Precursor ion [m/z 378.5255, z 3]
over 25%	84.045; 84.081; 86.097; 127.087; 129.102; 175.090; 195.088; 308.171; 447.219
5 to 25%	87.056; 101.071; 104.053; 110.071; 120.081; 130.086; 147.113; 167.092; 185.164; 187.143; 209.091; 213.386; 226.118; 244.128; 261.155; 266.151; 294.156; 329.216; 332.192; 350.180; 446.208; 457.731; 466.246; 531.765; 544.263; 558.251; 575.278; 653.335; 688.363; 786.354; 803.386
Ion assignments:
147.113  y1+ +K
261.155  y2+ +N
332.192  y3+ +A
447.219  y4+ +D
575.278  y5+ +Q
688.363  y6+ +L
803.386  y7+ +D
466.246  y8++ +K
531.765  y9++ +M
446.208  b4+
129.102  y1-H2O+
130.086  y1-NH3+
244.128  y2-NH3+
558.251  y5-NH3+
457.731  y8-NH3++
175.090  a2+
84.045  imm Q-NH3
84.081  imm K-NH3
86.097  imm L/I
87.056  imm N
101.071  imm Q
104.053  imm M
Proposed sequence: AMKDLQDANK (very high)
Cleavages seen: 9 of 9 | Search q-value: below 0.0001 | Neutral mass: 1132.555 Da | Residues the ladder does not order: none

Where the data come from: The sample is from Maribacter sp. MAR_2009_72. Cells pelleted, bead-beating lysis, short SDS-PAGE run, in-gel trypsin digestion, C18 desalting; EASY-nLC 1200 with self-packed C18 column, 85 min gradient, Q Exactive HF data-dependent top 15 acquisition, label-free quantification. Experimental condition: strain: MAR_2009_72 (DSM 29384); material: cells; medium: HaHa_100V with 0.3 g/L casamino acids; treatment: galactose; dose: 2 g/L; time: harvest at OD600 0.25. Protein cleavage by trypsin. How were the spectra acquired? On Q Exactive HF, using HCD.